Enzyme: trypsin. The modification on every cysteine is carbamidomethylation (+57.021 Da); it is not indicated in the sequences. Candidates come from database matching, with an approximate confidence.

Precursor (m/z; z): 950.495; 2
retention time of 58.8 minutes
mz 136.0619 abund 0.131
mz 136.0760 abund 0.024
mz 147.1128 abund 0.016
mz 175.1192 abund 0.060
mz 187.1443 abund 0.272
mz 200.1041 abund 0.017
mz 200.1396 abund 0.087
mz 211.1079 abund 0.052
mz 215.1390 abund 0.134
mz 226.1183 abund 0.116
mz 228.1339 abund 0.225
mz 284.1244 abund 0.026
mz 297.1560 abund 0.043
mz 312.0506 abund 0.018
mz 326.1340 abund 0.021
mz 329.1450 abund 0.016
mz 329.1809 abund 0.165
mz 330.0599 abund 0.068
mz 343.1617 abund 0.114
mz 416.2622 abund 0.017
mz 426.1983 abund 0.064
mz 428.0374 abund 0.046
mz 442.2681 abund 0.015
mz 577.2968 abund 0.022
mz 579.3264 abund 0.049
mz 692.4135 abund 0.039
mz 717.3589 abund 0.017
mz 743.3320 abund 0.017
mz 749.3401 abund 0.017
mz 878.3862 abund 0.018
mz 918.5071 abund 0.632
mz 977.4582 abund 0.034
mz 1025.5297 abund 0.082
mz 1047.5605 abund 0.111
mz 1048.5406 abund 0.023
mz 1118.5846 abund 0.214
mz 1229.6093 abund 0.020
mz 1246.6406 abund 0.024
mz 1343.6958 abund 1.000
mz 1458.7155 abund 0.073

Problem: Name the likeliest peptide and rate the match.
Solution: TINLDPQAEPEIYGAIR
P(correct): 99%
Also possible: none

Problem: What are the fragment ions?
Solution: 175.1192 y1, 416.2622 y4, 579.3264 y5, 692.4135 y6, 918.5071 y8, 1047.5605 y9, 1118.5846 y10, 1246.6406 y11, 1343.6958 y12, 1458.7155 y13, 215.1390 b2, 329.1809 b3, 442.2681 b4, 1229.6093 y11-NH3, 187.1443 a2, 200.1041 internal QA, 200.1396 internal IN-CO, 226.1183 internal PQ, 228.1339 internal IN, 297.1560 internal PQA, 329.1450 internal QAE, 343.1617 internal NLD, 426.1983 internal PQAE, 136.0760 imm Y

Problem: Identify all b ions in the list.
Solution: b2, b3 and b4.

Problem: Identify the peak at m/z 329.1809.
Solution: m/z 329.1809 is identified as b3, representing the first 3 residues (TIN), charge 1+.